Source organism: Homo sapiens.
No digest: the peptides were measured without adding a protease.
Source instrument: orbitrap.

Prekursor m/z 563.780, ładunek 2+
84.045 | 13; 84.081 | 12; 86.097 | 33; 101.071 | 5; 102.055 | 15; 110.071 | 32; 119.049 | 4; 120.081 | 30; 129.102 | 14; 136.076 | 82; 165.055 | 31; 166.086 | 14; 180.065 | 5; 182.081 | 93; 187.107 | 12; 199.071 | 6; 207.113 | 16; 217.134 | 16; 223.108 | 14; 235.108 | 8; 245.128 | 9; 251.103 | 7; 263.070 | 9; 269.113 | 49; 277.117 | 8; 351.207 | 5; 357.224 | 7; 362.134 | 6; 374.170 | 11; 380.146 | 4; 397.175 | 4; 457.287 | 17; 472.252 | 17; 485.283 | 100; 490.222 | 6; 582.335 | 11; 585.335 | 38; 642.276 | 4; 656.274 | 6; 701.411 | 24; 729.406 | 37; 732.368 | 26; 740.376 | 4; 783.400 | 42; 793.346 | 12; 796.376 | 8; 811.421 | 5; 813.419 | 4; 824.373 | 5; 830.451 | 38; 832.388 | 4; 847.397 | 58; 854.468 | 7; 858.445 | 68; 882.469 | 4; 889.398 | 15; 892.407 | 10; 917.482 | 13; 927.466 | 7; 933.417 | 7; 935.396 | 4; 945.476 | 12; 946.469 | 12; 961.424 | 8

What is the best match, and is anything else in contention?
1) RLSQPFESY [99%]

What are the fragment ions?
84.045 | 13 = immonium E-H2O; 84.081 | 12 = n/a; 86.097 | 33 = immonium L/I; 101.071 | 5 = immonium Q; 102.055 | 15 = immonium E; 110.071 | 32 = n/a; 119.049 | 4 = n/a; 120.081 | 30 = immonium F; 129.102 | 14 = n/a; 136.076 | 82 = immonium Y; 165.055 | 31 = n/a; 166.086 | 14 = n/a; 180.065 | 5 = n/a; 182.081 | 93 = y1; 187.107 | 12 = n/a; 199.071 | 6 = n/a; 207.113 | 16 = n/a; 217.134 | 16 = PF-CO internal; 223.108 | 14 = n/a; 235.108 | 8 = n/a; 245.128 | 9 = PF internal; 251.103 | 7 = y2-H2O; 263.070 | 9 = n/a; 269.113 | 49 = y2; 277.117 | 8 = FE internal; 351.207 | 5 = n/a; 357.224 | 7 = b3; 362.134 | 6 = n/a; 374.170 | 11 = PFE internal; 380.146 | 4 = y3-H2O; 397.175 | 4 = n/a; 457.287 | 17 = a4; 472.252 | 17 = n/a; 485.283 | 100 = b4; 490.222 | 6 = n/a; 582.335 | 11 = b5; 585.335 | 38 = n/a; 642.276 | 4 = y5; 656.274 | 6 = n/a; 701.411 | 24 = a6; 729.406 | 37 = b6; 732.368 | 26 = n/a; 740.376 | 4 = n/a; 783.400 | 42 = n/a; 793.346 | 12 = n/a; 796.376 | 8 = n/a; 811.421 | 5 = n/a; 813.419 | 4 = n/a; 824.373 | 5 = n/a; 830.451 | 38 = a7; 832.388 | 4 = n/a; 847.397 | 58 = n/a; 854.468 | 7 = n/a; 858.445 | 68 = b7; 882.469 | 4 = n/a; 889.398 | 15 = n/a; 892.407 | 10 = n/a; 917.482 | 13 = a8; 927.466 | 7 = b8-H2O; 933.417 | 7 = n/a; 935.396 | 4 = n/a; 945.476 | 12 = b8; 946.469 | 12 = n/a; 961.424 | 8 = n/a

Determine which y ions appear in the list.
y1, y2 and y5.

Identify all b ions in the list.
b3, b4, b5, b6, b7 and b8.

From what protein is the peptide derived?
Distal membrane-arm assembly complex protein 1 (DMAC1, Q96GE9), residues 4 to 12.